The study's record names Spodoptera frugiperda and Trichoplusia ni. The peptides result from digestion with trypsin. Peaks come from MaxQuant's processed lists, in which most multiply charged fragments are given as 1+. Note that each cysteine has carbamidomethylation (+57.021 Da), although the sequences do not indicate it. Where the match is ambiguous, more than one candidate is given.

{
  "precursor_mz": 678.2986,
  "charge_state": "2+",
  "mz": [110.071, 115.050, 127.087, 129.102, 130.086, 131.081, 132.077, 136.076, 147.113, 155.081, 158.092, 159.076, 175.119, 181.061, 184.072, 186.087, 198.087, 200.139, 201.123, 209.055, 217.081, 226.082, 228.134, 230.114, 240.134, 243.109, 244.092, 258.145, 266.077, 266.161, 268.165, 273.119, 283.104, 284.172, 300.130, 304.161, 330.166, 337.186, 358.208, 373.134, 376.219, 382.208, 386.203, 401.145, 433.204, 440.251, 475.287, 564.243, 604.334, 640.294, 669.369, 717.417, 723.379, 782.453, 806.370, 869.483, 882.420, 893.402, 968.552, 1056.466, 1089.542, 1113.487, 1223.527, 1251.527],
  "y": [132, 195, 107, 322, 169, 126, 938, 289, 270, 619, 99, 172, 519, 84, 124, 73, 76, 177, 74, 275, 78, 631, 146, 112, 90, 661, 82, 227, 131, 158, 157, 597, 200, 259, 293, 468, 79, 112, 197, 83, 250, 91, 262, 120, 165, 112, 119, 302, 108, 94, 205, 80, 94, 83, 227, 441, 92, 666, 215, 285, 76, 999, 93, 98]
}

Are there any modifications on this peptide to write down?
No.

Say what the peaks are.
175.119	y1 +R
304.161	y2 +E
433.204	y3 +E
564.243	y4 +M
806.370	y6 +EL
893.402	y7 +S
1056.466	y8 +Y
1113.487	y9 +G
243.109	b2 +NQ
300.130	b3 +G
158.092	y1-NH3
330.166	y5-H2O++
1223.527	y10-H2O
226.082	b2-NH3
283.104	b3-NH3
186.087	QG internal
217.081	SE internal
136.076	imm Y

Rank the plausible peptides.
#1 NQGYSELMEER: firm